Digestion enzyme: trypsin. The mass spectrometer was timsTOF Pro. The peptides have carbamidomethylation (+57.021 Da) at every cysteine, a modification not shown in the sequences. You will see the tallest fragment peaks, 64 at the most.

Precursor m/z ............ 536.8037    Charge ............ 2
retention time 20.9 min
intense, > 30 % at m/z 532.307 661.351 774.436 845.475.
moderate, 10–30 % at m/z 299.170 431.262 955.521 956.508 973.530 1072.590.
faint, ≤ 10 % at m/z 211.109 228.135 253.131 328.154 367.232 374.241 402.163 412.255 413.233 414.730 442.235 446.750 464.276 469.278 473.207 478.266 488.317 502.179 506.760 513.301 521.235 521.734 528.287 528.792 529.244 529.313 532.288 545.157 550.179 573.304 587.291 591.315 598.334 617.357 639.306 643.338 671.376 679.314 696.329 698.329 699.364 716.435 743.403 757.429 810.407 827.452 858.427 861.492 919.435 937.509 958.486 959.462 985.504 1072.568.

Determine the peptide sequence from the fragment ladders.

The 2+ precursor at m/z 536.8037 corresponds to a neutral mass of 1071.593 Da.

y series, read from the C-terminus, beginning at water plus a proton (19.018):
y? 374.241: +355.223 = an unassigned stretch
y? 431.262: +57.021 = G
y? 532.307: +101.045 = T
y? 661.351: +129.044 = E
y? 774.436: +113.085 = L/I
y? 845.475: +71.039 = A
y? 973.530: +128.055 = Q
Going from the last y ion to the whole peptide (MH+): 99.07 = V

b series, read from the N-terminus, beginning at a proton (1.007):
b2 228.135: +227.128 = perhaps A + R, or L/I + N, or Q + V (order unknown)
b3 299.170: +71.035 = A
b4 412.255: +113.085 = L/I
b? 699.364: +287.109 = perhaps T + W (order unknown)
MH+ - H2O - last b ion: 355.23 = an unassigned stretch

These steps get as far as VQALETG(355.223 Da), leaving the gaps open. I and L are not distinguished.

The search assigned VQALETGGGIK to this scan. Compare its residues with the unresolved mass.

Gap 355.223 -> GGIK (355.222)
The whole peptide comes to 1071.592 Da, against 1071.593 measured.

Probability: 99%
Peaks accounted for:
y9: 845.48
y7: 661.35
y8: 774.44
y6: 532.31
y10: 973.53
y10-17: 956.51
y10-18: 955.52
b3: 299.17
y5: 431.26
y10-18^2: 478.27
b2: 228.14
y9-18: 827.45
y4: 374.24
a7: 671.38
y7-18: 643.34
parent-17^2: 528.29
b7: 699.36
b4: 412.26
b2-17: 211.11
y9-17^2: 414.73